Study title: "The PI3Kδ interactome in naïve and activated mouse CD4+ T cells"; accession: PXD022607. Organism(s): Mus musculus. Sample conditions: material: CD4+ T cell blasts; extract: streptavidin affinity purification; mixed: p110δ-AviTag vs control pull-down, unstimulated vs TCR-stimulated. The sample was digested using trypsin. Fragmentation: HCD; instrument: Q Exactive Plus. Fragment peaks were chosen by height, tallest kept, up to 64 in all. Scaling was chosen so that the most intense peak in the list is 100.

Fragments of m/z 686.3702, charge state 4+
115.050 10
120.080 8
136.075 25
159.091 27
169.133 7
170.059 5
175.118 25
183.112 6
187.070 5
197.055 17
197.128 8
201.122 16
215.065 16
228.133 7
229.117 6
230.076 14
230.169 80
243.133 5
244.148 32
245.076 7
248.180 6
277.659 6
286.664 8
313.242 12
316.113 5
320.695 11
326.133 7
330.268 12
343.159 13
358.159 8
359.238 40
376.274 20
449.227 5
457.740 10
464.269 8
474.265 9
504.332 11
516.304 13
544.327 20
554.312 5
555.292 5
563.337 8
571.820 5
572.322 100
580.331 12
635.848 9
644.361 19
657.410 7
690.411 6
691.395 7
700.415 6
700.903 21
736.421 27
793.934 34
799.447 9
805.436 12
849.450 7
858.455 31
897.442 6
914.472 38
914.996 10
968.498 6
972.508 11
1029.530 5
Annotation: 175.118 y1, 187.070 internal DA, 201.122 internal DL-CO, 228.133 internal LN, 229.117 internal DL, 230.076 internal ND, 230.169 intact tag, 243.133 internal LE, 245.076 internal ED, 277.659 b2-H2O++, 286.664 b2++, 316.113 internal EDA, 343.159 internal LND, 358.159 internal DLE, 359.238 y3, 449.227 b5-NH3++, 457.740 b5++, 474.265 y4, 516.304 y7++, 544.327 a2, 554.312 b2-H2O, 555.292 b2-NH3, 571.820 y8-NH3++, 572.322 b2, 580.331 y8++, 635.848 y9-NH3++, 644.361 y9++, 657.410 a3, 700.903 y10++, 736.421 y11++, 793.934 y12++, 799.447 b4, 849.450 y13-H2O++, 858.455 y13++, 897.442 b5-NH3, 914.472 b5, 914.996 y14++, 972.508 y15++, 1029.530 y16++
Possible sequences: {"[TMT6plex]-NK[Succinyl]LNDLEDALQQAK[TMT6plex]EDLAR": "90%"}
Elemental formula: C111[13C]8H198N30[15N]2O41
Monoisotopic mass: 2741.4601 Da
Measured neutral mass: 2741.452 Da